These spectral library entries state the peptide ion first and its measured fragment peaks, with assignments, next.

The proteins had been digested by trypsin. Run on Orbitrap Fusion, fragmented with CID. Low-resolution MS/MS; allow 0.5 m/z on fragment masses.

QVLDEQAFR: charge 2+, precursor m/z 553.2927
-----
(175.11 : 23) y1
(228.17 : 13)
(322.25 : 52) y2
(323.25 : 14)
(324.17 : 14)
(341.22 : 14)
(358.28 : 14)
(393.26 : 72) y3
(394.28 : 15) y3 iso1
(414.12 : 22)
(415.27 : 13)
(430.57 : 18)
(438.41 : 18)
(439.58 : 100) y7^2
(440.39 : 30)
(472.38 : 17)
(473.97 : 31)
(474.82 : 53)
(476.22 : 16)
(477.34 : 17)
(489.48 : 26) y8^2
(500.21 : 27)
(503.49 : 19)
(504.43 : 14)
(513.30 : 31)
(514.33 : 15)
(520.55 : 18)
(521.32 : 73) y4
(522.21 : 47)
(531.20 : 18)
(532.27 : 20)
(533.69 : 23)
(535.07 : 15)
(535.99 : 44)
(536.97 : 18)
(538.73 : 15)
(540.53 : 14)
(541.55 : 35)
(542.44 : 27)
(543.55 : 14)
(544.46 : 999) prec-18^2
(545.33 : 113)
(568.30 : 19)
(589.44 : 31)
(590.46 : 15)
(595.30 : 63)
(616.34 : 22)
(650.35 : 63) y5
(651.27 : 26) y5 iso1
(660.24 : 18)
(661.25 : 18)
(662.34 : 15)
(678.06 : 14)
(694.19 : 33)
(707.03 : 21)
(765.40 : 83) y6
(766.36 : 34)
(767.40 : 55) b7-17
(768.38 : 27) b7-17 iso1
(857.41 : 18)
(859.35 : 14)
(878.47 : 62) y7
(879.48 : 35) y7 iso1
(914.43 : 23) b8-17
-----
ID confidence: 99%

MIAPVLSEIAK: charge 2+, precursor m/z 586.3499
-----
(172.18 : 39)
(199.17 : 29)
(207.17 : 16)
(217.15 : 338) a2
(218.26 : 38)
(227.17 : 28) b2-18
(235.09 : 17)
(245.18 : 335) b2
(246.11 : 35)
(299.23 : 25)
(316.19 : 320) b3
(317.20 : 41)
(428.91 : 301) y8^2
(460.32 : 34) y4
(464.30 : 426) y9^2
(464.92 : 189)
(512.30 : 18) b5
(516.38 : 22)
(520.42 : 17)
(526.04 : 19)
(528.63 : 15)
(543.22 : 17)
(547.31 : 75) y5
(548.36 : 25) y5 iso1
(560.51 : 18)
(561.68 : 20)
(567.81 : 29)
(568.62 : 32)
(569.63 : 20)
(570.91 : 59)
(572.96 : 18)
(575.33 : 20)
(577.24 : 89) prec-18^2
(578.05 : 54)
(597.34 : 58)
(625.39 : 49) b6
(626.25 : 16) b6 iso1
(660.41 : 43) y6
(661.42 : 20) y6 iso1
(662.50 : 41)
(672.54 : 16)
(693.75 : 20)
(699.92 : 111)
(704.97 : 41)
(705.99 : 91)
(706.90 : 17)
(726.60 : 16)
(737.40 : 15)
(759.57 : 31) y7
(762.56 : 101)
(763.36 : 29)
(788.49 : 50)
(789.54 : 16)
(856.55 : 999) y8
(857.53 : 408) y8 iso1
(858.52 : 61)
(875.56 : 24)
(927.57 : 749) y9
(928.58 : 281) y9 iso1
(929.64 : 49)
(946.56 : 53)
(1040.67 : 46) y10
(1041.57 : 19) y10 iso1
(1049.50 : 16)
-----
ID confidence: 99%